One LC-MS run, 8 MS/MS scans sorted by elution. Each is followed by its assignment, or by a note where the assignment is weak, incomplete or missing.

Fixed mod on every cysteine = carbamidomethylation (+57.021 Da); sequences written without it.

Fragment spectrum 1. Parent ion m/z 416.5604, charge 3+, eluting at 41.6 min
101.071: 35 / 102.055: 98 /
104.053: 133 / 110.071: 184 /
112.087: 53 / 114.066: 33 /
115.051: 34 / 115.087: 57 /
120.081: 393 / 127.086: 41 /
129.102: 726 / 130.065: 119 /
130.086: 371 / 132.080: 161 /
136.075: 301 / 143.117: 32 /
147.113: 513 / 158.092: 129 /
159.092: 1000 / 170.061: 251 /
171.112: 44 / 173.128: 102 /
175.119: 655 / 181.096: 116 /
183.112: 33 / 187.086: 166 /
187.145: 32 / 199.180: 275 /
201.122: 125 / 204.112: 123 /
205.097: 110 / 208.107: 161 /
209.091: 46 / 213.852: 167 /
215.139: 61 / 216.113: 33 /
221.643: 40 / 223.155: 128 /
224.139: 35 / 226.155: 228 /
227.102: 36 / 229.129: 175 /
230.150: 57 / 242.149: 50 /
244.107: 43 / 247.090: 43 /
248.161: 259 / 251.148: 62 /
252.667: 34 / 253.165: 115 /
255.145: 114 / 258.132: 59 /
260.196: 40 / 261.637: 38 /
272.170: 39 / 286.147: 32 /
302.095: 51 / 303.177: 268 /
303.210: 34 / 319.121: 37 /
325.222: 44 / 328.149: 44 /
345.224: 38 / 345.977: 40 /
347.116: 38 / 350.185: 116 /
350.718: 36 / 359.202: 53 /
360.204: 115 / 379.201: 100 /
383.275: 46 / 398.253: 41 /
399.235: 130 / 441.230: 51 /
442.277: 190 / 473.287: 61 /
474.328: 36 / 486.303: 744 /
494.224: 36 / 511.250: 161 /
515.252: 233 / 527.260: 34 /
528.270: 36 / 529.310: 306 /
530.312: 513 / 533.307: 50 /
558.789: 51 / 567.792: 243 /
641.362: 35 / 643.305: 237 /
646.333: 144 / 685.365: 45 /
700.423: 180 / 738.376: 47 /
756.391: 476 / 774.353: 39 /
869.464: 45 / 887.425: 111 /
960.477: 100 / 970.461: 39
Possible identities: unassigned

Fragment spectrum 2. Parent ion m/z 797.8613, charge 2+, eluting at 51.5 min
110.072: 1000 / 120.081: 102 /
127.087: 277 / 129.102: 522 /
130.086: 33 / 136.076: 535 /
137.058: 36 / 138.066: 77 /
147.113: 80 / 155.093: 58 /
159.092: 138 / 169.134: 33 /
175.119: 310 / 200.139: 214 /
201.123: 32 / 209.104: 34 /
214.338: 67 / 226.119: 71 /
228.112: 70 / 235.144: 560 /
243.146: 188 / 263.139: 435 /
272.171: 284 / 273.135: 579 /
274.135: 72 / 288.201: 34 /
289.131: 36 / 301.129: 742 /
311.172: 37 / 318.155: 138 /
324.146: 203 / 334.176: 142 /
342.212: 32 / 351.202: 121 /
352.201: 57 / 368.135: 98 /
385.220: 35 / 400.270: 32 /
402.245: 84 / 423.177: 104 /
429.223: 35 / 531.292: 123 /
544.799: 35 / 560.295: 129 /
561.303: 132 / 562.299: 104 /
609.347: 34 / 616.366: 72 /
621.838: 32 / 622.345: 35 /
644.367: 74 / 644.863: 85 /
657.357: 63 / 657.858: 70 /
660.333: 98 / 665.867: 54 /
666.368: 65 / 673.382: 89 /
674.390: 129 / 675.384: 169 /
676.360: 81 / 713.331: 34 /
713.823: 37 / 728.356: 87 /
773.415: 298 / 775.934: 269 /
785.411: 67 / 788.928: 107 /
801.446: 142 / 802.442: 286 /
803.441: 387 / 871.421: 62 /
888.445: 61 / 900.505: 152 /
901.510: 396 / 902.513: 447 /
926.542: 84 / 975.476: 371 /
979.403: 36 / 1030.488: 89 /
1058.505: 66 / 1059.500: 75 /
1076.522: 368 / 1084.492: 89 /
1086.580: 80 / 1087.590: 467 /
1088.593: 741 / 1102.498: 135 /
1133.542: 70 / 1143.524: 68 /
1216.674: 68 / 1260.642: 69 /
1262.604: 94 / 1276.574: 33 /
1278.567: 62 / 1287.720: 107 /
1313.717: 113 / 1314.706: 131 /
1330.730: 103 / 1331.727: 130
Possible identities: no confident match

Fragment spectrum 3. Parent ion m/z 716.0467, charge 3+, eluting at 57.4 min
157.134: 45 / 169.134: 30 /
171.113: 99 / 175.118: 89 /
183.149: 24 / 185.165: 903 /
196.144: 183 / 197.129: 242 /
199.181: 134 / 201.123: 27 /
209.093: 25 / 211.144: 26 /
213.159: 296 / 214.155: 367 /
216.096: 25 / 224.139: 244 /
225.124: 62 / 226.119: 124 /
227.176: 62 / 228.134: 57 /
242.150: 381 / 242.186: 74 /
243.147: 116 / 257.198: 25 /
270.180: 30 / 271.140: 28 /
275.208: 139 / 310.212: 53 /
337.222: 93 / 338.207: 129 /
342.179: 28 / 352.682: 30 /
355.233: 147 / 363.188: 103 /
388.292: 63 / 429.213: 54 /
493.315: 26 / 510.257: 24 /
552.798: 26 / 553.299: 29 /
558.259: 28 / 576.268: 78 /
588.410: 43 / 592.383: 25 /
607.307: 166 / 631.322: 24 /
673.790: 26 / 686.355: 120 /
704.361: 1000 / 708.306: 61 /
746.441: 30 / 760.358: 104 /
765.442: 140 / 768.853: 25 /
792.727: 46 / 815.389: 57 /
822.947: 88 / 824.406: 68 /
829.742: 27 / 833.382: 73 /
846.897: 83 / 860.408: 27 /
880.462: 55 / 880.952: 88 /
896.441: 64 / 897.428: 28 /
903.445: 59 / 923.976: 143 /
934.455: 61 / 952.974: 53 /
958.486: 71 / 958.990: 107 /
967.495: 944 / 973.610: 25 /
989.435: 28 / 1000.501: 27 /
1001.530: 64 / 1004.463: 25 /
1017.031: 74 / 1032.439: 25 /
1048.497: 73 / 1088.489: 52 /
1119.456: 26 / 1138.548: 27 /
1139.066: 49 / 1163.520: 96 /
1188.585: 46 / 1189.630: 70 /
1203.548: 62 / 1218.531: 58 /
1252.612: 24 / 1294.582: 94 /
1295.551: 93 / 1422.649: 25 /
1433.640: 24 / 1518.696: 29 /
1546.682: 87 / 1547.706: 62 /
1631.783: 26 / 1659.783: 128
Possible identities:
1) LVSSDDVGRDEASVQSLLKK - confident, 98%
Annotation:
y18++	967.495
a2	185.165
b2	213.159
y17++	923.976
y14++	765.442
y2	275.208
y18-NH3++	958.990
y15++	822.947
y19++	1017.031
y18-H2O++	958.486
y3	388.292
y16++	880.462
y5	588.410
y2-H2O	257.198
y9	973.610

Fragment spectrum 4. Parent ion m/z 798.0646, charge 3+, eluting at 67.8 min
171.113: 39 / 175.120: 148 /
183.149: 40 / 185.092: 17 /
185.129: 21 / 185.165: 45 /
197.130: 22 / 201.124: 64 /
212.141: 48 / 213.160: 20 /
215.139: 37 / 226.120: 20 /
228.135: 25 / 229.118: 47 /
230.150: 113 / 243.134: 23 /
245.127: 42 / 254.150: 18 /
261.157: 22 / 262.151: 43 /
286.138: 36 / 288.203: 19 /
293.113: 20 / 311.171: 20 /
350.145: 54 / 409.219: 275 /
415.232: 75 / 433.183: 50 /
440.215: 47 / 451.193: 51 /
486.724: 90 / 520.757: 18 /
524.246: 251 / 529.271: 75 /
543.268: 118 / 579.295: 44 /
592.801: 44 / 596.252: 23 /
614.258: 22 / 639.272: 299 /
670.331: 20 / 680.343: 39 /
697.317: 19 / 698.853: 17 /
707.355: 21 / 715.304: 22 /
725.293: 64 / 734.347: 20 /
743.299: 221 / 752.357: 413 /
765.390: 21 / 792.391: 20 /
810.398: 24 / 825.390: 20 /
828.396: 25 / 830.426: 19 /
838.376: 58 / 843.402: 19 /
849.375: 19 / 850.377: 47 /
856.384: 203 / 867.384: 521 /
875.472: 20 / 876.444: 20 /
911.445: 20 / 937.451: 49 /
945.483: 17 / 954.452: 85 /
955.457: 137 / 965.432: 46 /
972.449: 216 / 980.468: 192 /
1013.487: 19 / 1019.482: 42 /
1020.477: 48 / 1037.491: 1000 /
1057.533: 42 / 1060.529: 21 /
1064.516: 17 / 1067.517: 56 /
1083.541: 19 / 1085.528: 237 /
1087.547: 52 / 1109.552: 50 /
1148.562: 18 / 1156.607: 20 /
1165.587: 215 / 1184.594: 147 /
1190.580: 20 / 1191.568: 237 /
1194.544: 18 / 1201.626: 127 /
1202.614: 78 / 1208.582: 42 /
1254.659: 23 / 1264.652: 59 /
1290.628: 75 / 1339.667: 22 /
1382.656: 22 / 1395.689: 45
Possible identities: no reliable match

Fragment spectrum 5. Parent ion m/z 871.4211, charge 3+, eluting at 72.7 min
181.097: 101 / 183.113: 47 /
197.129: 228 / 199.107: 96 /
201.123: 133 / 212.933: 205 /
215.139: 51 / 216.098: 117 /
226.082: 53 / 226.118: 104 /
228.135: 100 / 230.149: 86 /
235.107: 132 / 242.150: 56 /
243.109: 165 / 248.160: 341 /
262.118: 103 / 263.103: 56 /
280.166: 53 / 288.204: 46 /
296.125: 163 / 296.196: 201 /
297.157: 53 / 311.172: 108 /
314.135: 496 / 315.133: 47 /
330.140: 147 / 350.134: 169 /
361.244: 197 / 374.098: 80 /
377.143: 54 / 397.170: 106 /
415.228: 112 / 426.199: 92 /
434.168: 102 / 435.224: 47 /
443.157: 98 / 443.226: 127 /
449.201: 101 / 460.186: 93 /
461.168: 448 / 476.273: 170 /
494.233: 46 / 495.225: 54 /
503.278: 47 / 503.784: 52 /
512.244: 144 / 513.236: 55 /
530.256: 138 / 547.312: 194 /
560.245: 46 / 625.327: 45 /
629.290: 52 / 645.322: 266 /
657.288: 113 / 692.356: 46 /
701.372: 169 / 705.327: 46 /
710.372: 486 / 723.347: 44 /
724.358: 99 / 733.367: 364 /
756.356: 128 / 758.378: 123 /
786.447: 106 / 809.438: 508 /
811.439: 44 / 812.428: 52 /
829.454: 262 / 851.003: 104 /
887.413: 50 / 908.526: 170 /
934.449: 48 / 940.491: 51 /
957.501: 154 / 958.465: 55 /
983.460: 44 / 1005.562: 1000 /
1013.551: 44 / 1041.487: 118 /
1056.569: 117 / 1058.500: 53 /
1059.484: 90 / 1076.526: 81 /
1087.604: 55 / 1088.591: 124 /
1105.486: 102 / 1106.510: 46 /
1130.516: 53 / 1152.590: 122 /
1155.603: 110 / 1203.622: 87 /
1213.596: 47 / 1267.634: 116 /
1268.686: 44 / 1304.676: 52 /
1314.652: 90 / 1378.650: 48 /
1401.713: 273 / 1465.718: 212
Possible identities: no peptide assigned

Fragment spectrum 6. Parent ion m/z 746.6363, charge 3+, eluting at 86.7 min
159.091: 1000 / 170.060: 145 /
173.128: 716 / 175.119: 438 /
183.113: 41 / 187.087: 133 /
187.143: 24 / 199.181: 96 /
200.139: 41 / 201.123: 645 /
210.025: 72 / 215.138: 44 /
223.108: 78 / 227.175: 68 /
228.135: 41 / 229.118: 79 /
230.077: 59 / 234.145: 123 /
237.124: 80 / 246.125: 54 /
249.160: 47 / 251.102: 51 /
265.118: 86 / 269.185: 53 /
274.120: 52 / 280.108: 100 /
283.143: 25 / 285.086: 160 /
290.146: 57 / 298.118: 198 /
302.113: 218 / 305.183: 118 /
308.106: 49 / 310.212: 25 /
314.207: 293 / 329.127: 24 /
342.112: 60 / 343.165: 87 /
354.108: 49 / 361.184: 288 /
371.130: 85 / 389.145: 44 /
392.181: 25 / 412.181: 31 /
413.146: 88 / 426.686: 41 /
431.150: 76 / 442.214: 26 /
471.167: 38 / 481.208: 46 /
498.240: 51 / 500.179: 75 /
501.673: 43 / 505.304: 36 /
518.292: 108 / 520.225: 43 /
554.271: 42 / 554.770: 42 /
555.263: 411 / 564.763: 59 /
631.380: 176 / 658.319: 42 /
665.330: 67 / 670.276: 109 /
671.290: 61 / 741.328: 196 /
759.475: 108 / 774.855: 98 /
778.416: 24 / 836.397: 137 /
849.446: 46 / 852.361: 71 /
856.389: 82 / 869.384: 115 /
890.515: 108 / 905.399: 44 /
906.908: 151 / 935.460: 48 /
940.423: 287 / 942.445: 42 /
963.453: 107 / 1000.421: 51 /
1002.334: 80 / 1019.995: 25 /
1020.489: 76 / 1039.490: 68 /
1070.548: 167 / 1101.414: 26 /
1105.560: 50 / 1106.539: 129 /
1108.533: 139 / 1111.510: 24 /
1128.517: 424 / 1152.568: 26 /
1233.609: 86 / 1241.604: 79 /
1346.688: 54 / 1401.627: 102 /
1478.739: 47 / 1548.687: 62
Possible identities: not identified

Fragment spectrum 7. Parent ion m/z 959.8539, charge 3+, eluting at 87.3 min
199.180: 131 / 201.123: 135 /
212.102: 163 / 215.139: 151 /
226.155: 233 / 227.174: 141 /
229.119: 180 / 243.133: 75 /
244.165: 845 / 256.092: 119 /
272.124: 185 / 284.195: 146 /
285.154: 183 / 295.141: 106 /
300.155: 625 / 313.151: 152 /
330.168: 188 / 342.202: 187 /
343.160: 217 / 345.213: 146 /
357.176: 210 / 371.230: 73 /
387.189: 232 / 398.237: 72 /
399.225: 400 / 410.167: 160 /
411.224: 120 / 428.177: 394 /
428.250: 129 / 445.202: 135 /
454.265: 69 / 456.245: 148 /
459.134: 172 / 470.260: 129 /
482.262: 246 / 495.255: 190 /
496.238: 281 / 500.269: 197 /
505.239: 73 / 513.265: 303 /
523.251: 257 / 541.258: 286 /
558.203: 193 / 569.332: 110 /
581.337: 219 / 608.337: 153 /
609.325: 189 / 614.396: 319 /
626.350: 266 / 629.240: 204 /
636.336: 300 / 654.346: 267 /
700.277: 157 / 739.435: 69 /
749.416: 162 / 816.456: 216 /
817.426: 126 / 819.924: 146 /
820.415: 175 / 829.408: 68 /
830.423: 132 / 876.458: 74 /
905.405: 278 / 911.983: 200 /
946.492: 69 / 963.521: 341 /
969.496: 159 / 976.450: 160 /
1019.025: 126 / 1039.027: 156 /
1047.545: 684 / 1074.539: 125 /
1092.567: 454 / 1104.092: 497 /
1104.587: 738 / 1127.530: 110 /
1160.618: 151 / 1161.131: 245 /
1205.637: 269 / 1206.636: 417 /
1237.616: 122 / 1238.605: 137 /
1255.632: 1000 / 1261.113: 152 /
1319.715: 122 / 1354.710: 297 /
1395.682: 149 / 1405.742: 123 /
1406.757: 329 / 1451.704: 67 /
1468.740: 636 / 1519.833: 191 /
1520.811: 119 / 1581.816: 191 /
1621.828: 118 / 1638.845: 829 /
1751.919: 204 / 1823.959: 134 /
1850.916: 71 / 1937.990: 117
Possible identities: unknown

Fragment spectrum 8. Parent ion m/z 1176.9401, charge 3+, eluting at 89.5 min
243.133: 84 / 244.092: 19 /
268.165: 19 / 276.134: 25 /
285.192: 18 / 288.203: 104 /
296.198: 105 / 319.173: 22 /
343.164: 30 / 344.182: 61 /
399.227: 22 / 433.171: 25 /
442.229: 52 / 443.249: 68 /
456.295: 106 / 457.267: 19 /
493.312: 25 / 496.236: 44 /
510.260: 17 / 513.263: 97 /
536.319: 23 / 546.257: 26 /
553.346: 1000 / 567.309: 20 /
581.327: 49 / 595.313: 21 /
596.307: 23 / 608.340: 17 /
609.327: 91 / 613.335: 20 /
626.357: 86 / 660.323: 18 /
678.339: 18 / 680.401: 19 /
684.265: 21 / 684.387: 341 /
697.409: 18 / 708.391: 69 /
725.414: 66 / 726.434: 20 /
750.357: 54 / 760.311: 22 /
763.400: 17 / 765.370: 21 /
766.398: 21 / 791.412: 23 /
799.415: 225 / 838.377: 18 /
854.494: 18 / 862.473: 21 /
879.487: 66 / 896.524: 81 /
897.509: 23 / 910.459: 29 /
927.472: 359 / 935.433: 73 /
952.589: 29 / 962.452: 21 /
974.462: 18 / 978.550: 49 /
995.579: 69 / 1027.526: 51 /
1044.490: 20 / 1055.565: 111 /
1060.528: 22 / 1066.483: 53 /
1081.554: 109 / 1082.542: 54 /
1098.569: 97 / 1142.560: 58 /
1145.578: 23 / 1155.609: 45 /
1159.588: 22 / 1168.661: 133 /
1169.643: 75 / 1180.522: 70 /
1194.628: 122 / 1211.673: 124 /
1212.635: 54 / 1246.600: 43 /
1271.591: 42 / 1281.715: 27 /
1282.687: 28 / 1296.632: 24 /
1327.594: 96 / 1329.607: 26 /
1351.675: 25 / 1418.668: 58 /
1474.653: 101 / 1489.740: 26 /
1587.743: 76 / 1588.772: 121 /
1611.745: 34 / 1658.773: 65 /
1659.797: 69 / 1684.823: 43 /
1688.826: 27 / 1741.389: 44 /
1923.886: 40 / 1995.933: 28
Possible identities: unidentified

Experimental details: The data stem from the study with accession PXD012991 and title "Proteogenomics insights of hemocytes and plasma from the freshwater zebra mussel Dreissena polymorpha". The sample under study is from Dreissena polymorpha. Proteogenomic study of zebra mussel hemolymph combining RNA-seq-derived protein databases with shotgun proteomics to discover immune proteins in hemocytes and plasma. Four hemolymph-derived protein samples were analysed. The peptides come from proteins digested with trypsin. Analysis was carried out on Q Exactive.